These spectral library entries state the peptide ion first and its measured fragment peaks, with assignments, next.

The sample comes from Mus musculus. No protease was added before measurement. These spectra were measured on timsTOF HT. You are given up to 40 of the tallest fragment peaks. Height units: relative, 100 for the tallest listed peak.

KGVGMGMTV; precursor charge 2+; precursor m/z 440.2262
[
(219.129 5%),
(342.214 7%) "b4",
(345.158 10%) "internal-GVGM",
(358.685 8%),
(372.682 5%) "b8-18(2+)",
(373.680 6%),
(381.687 12%) "b8(2+)",
(389.187 11%) "y4-18",
(397.261 6%),
(423.208 10%),
(431.175 5%),
(431.220 19%) "p-18(2+)",
(473.256 20%) "b5",
(476.205 6%),
(502.277 7%),
(505.228 9%),
(511.274 9%),
(512.270 17%) "b6-18",
(515.214 6%),
(520.222 7%) "y5-18",
(530.276 85%) "b6",
(531.291 6%),
(533.222 7%),
(577.242 5%) "y6-18",
(585.318 48%),
(595.298 6%),
(631.318 5%),
(633.324 26%) "a7",
(643.310 15%) "b7-18",
(645.289 5%),
(661.318 100%) "b7",
(663.294 7%),
(663.313 7%),
(718.339 5%),
(719.339 6%),
(733.342 6%) "y8-18",
(734.372 13%) "a8",
(744.352 35%) "b8-18",
(762.363 46%) "b8",
(764.385 5%)
]
Confidence in the match: probable, 95%

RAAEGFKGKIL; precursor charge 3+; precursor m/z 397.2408
[
(186.125 11%),
(245.182 10%) "y2",
(258.078 14%),
(271.210 10%),
(298.197 18%),
(299.181 16%) "b3",
(318.228 10%),
(331.044 10%),
(344.210 10%),
(383.201 10%),
(399.307 21%),
(400.207 17%) "b8-18(2+)",
(402.051 15%),
(409.294 14%),
(409.717 11%),
(409.723 11%),
(413.168 11%),
(428.227 29%) "b4",
(457.251 41%) "a5",
(473.256 10%),
(473.271 10%) "b9(2+)",
(485.247 50%) "b5",
(486.259 13%),
(493.342 10%),
(495.375 13%),
(501.237 12%),
(507.297 12%),
(507.814 10%),
(513.776 10%),
(586.304 15%),
(587.290 38%),
(604.320 100%) "a6",
(631.337 10%),
(632.315 13%) "b6",
(632.322 16%),
(633.334 10%),
(649.344 43%),
(817.432 10%) "b8",
(819.459 17%),
(885.332 11%)
]
Confidence in the match: secure, 99%